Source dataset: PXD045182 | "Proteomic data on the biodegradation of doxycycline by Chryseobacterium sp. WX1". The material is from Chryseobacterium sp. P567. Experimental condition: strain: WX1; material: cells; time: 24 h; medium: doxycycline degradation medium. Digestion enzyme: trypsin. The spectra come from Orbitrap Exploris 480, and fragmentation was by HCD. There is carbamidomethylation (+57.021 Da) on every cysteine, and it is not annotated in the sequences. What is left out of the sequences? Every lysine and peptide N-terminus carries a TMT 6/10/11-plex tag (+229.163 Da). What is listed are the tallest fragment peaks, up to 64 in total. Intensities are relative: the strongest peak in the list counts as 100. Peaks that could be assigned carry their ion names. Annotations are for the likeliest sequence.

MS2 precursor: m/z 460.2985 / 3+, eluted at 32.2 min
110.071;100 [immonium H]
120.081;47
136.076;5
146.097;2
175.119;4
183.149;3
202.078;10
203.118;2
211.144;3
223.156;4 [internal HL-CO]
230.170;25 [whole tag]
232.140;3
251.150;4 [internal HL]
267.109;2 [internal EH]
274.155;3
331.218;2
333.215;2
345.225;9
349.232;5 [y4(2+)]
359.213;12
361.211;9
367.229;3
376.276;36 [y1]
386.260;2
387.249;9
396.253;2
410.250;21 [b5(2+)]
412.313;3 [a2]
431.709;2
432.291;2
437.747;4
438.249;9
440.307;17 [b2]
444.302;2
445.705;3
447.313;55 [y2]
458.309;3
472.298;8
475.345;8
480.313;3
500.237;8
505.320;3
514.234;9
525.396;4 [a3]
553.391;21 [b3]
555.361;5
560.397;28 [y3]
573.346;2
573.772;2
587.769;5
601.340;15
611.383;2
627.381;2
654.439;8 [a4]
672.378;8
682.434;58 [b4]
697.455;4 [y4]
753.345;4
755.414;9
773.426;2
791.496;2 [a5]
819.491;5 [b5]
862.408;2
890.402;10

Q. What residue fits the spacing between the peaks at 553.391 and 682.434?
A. The separation is 129.043, consistent with glutamate (E) at residue mass 129.043.

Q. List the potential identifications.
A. PLLEHLAK
Estimated confidence: 99%
Next best: none